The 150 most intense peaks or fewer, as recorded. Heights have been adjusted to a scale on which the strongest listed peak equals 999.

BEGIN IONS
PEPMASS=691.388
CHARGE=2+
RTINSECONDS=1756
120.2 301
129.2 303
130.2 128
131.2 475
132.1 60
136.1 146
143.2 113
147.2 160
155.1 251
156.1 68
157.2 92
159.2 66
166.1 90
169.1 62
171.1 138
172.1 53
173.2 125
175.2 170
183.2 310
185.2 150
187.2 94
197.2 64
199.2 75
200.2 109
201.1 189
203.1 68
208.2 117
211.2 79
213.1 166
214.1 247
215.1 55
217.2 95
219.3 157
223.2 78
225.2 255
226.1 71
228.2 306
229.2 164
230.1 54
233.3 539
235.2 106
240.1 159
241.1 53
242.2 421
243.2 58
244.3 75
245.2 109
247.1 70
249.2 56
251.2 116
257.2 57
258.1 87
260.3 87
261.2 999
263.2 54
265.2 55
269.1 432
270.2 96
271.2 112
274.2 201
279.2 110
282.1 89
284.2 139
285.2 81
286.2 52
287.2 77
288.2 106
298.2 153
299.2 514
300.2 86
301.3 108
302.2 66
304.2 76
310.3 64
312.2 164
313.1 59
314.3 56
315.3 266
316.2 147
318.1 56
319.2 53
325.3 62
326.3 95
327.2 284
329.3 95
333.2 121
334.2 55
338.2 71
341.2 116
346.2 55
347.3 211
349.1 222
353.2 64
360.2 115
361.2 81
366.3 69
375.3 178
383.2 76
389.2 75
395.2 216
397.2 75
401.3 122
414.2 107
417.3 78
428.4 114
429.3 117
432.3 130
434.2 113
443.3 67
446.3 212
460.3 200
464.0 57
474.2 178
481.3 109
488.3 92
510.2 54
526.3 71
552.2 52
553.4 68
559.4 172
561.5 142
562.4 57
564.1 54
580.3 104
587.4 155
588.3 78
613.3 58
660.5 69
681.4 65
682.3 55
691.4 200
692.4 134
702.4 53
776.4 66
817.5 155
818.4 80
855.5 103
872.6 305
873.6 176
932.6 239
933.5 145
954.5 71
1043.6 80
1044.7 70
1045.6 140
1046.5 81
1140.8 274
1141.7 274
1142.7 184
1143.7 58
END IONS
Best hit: IQPGNPDVTLSLK
Assignment confidence: probable, 90%
Modifications: none; Theoretical neutral mass: 1380.7613 Da; Share of listed intensity explained: 16%; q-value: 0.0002; Neutral mass: 1380.761 Da; Order taken from the database: I1-Q2, G4-N5, P6-D7
Labelled peaks: 242.2 (b2), 872.6 (y8), 129.2 (y1-H2O), 1140.8 (y11), 225.2 (b2-NH3), 214.1 (a2), 347.3 (y3), 460.3 (y4), 873.6 (y8 13C), 147.2 (y1), 561.5 (y5), 329.3 (y3-H2O), 260.3 (y2), 1043.6 (y10), 660.5 (y6), 443.3 (y4-NH3), 562.4 (y5 13C), 510.2 (b5)

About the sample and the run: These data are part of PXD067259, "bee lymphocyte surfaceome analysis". Biological source: Apis mellifera. Sample details: material: hemocytes; extract: cell-surface tryptic shaving peptides. The digesting enzyme was trypsin. The instrument was Orbitrap Exploris 240, and the fragmentation method was HCD. Fragment tolerance: 0.5 m/z.